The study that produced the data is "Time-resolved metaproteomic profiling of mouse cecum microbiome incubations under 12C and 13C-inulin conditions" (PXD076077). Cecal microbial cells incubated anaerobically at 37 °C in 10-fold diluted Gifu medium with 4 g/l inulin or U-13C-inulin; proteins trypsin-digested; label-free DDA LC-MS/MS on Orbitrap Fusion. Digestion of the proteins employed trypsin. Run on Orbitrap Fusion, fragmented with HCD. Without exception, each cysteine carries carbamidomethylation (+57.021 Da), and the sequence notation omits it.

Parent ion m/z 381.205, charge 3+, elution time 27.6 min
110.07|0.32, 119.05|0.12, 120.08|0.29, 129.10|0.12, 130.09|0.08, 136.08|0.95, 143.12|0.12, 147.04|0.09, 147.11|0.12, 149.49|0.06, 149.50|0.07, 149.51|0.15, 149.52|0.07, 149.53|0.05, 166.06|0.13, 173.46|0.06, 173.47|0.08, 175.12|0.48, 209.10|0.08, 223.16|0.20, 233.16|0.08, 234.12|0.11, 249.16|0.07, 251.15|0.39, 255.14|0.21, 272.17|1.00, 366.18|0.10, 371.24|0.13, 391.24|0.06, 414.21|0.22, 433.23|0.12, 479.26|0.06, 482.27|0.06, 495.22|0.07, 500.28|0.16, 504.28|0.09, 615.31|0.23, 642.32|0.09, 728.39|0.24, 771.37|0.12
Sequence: YLHIDEVPR
Confidence in the match: very high
Chemical formula: C52H80N14O15; Calculated monoisotopic mass: 1140.5928 Da; Share of listed intensity explained: 72%; Neutral mass: 1140.593 Da; Order taken from the database: Y1-L2
Assignments: imm H (110.07), imm Y (136.08), y1 (175.12), internal LH-CO (223.16), a2 (249.16), internal LH (251.15), y2-NH3 (255.14), y2 (272.17), internal HID (366.18), y3 (371.24), b3 (414.21), y7++ (433.23), internal LHID (479.26), y4-H2O (482.27), internal HIDE (495.22), y4 (500.28), y5 (615.31), b5 (642.32), y6 (728.39), b6 (771.37)